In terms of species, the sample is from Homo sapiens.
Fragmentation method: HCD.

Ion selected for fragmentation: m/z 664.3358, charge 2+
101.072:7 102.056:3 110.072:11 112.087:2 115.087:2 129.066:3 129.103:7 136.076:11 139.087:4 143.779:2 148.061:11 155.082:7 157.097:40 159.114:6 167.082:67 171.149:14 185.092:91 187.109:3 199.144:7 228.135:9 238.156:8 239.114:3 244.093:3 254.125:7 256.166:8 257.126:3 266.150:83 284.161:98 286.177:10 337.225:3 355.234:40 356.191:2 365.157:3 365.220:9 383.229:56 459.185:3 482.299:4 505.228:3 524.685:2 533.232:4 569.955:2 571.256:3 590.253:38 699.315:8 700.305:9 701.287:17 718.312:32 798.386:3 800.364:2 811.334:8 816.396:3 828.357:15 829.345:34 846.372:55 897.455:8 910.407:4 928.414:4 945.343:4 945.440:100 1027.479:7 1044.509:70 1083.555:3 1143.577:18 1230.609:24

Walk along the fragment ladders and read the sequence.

With a charge of 2+, the precursor at m/z 664.3358 amounts to 1326.657 Da as a neutral molecule.

y series, C-terminal residue first, counted from water plus a proton (19.018):
y1 148.061: +129.043 = E
y? 533.232: +385.171 = an unread stretch
y? 590.253: +57.021 = G
y? 718.312: +128.059 = Q
y? 846.372: +128.060 = Q
y? 945.440: +99.068 = V
y? 1044.509: +99.069 = V
y? 1143.577: +99.068 = V
y? 1230.609: +87.032 = S
Last y -> MH+ (whole peptide): 97.06 = P

b ions in order from the N-terminus, measured from a proton (1.007):
b2 185.092: +184.085 = perhaps P + S (order unknown)
b3 284.161: +99.069 = V
b4 383.229: +99.068 = V
b5 482.299: +99.070 = V

Putting the steps together: PSVVVQQG{385.171}E. This is not a full sequence.

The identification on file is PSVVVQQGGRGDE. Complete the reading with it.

385.171 = GRGD (calculated 385.171)
Whole peptide: calculated 1326.653 Da, measured 1326.657.

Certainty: 99%
Peak annotations: 945.440 is y(9), 284.161 is b(3), 185.092 is b(2), 266.150 is b(3)-H2O, 1044.509 is y(10), 167.082 is b(2)-H2O, 383.229 is b(4), 846.372 is y(8), 355.234 is a(4), 157.097 is a(2), 590.253 is y(6), 829.345 is y(8)-NH3, 718.312 is y(7), 1230.609 is y(12), 1143.577 is y(11), 701.287 is y(7)-NH3, 828.357 is y(8)-H2O, 171.149 is VV-CO internal, 148.061 is y(1), 286.177 is SVV internal, 700.305 is y(7)-H2O, 365.220 is b(4)-H2O, 228.135 is VQ internal, 256.166 is a(3), 101.072 is imm(Q), 1027.479 is y(10)-NH3, 199.144 is VV internal, 159.114 is SV-CO internal, 482.299 is b(5), 928.414 is y(9)-NH3, 533.232 is y(5), 187.109 is SV internal, 257.126 is QQ internal, 102.056 is imm(E), 459.185 is y(4)-NH3, 112.087 is imm(R-NH3), 356.191 is VQQ internal